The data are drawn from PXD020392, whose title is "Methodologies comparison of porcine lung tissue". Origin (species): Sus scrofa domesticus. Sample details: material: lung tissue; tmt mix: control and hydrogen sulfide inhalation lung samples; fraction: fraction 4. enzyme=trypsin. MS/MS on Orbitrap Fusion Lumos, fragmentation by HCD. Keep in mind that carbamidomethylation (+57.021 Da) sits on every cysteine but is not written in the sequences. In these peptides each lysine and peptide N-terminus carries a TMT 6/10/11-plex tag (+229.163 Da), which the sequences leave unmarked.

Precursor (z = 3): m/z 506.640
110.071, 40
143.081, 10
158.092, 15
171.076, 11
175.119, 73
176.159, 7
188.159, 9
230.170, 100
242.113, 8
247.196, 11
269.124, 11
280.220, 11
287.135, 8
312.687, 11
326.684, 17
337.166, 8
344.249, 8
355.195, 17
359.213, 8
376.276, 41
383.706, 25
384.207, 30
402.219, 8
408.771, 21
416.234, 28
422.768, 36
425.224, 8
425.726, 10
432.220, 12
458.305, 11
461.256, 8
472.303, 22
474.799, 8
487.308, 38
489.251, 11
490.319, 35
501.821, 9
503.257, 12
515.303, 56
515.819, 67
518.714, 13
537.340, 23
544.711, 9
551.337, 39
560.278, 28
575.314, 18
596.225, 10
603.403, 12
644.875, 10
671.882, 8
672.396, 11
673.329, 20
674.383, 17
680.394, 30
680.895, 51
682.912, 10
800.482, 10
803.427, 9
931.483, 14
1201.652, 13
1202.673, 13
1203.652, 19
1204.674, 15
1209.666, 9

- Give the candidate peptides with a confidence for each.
  KQEVSAIER
Certainty: 99%
Other candidates: none

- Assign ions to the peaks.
  y1-NH3: 158.092
y1: 175.119
cleaved tag: 230.170
y2-NH3: 287.135
y7++: 402.219
b3++: 422.768
b4++: 472.303
b5++: 515.819
b6++: 551.337
y5: 575.314
b8++: 672.396
y6: 674.383
y7: 803.427
y8: 931.483

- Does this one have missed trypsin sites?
  1 skipped, after K1.

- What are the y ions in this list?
  y1, y5, y6, y7 and y8.

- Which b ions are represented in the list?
  b3, b4, b5, b6 and b8.